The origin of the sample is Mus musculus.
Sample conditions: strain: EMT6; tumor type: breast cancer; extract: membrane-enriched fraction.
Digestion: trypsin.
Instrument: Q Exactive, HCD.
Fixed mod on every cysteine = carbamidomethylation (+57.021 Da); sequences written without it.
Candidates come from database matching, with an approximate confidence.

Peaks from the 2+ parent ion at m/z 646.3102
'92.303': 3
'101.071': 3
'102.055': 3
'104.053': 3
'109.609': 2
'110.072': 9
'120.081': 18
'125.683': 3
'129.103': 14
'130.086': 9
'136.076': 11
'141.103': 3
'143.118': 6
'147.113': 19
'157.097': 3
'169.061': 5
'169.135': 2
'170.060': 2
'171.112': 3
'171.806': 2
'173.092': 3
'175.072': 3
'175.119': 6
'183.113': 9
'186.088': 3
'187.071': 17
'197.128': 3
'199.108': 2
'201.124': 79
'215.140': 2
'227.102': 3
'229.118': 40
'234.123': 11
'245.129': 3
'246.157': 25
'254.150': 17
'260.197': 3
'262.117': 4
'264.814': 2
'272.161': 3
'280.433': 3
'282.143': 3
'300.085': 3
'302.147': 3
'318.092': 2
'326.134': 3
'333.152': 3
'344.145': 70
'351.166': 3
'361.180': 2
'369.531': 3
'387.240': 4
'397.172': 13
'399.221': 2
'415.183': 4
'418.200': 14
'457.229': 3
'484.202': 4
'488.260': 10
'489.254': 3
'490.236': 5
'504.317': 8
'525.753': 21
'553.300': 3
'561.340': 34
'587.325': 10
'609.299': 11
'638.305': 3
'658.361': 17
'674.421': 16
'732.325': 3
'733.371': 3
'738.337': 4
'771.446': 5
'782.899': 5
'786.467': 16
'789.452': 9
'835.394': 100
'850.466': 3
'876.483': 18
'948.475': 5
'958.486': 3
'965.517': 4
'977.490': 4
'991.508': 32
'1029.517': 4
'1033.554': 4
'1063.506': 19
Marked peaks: y1+ +R at 175.119 | y2+ +A at 246.157 | y3+ +D at 361.180 | y5+ +TF at 609.299 | y6+ +E at 738.337 | y7+ +P at 835.394 | y7++ at 418.200 | y8+ +L at 948.475 | y9+ +D at 1063.506 | b2+ +DI at 229.118 | b3+ +D at 344.145 | b4+ +L at 457.229 | y4-H2O+ at 490.236 | b3-H2O+ at 326.134 | a2+ at 201.124 | internal DA at 187.071 | internal PE-CO at 199.108 | internal PE at 227.102 | imm. E at 102.055 | imm. F at 120.081
Best candidate: DIDLPETFDAR, probability 0.99
Molecular formula: C56H86N14O21; Calculated mass: 1290.6092 Da; Mass error: -2.6 ppm; Protein: Cathepsin B (Ctsb, P10605); Protein's organism: Mus musculus; Measured neutral mass: 1290.606 Da; Order not shown by the fragments: D1-I2, T7-F8